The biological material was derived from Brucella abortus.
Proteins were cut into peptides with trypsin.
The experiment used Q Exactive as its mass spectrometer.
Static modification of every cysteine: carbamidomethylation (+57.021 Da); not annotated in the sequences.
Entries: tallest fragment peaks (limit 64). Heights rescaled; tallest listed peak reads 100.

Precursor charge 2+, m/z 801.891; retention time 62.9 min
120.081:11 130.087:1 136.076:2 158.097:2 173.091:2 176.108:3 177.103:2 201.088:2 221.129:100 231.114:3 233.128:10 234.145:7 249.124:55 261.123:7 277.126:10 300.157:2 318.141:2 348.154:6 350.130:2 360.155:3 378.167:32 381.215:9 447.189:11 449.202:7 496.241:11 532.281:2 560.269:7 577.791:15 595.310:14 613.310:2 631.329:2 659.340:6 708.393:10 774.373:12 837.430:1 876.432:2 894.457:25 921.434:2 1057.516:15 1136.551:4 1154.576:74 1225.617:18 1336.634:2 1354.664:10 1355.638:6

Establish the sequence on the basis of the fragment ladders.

Neutral mass 1601.767 Da (precursor m/z 801.891, 2+).

Starting from water plus a proton (19.018), the y series reads from the C-terminus:
y2 234.145: +215.127 = perhaps K + S (order unknown)
y3 381.215: +147.070 = F
y4 496.241: +115.026 = D
y5 595.310: +99.069 = V
y6 708.393: +113.083 = L/I
y7 837.430: +129.037 = E
y8 894.457: +57.027 = G
y9 1057.516: +163.059 = Y
y10 1154.576: +97.060 = P
y11 1225.617: +71.041 = A
y12 1354.664: +129.047 = E
The whole peptide (MH+) lies 248.11 above the last y ion, matching perhaps F + T (order unknown)

b ions, from the N-terminus, starting at a proton (1.007):
b2 249.124: +248.117 = perhaps F + T (order unknown)
b3 378.167: +129.043 = E
b4 449.202: +71.035 = A

Result: [248.117]EAPYGELVDF[215.127], incomplete where a mass is shown. Any L could be I.

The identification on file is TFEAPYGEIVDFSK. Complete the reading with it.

TF weighs 248.116, for the gap of 248.117.
SK weighs 215.127, for the gap of 215.127.
The whole peptide comes to 1601.761 Da, against 1601.767 measured.

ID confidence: confident
Peak identities:
Imm-F 120.081
y1-NH3 130.087
Imm-Y 136.076
internal-EA-CO 173.091
internal-EA 201.088
a2 221.129
b2-H2O 231.114
internal-PY-CO 233.128
y2 234.145
b2 249.124
internal-PY 261.123
internal-GEI 300.157
internal-FEA 348.154
b3-H2O 360.155
b3 378.167
y3 381.215
internal-PYGE 447.189
b4 449.202
y4 496.241
internal-PYGEI 560.269
y10²⁺ 577.791
y5 595.310
y11²⁺ 613.310
internal-PYGEIV 659.340
y6 708.393
y7 837.430
y8 894.457
y9 1057.516
y10 1154.576
y11 1225.617
y12-H2O 1336.634
y12 1354.664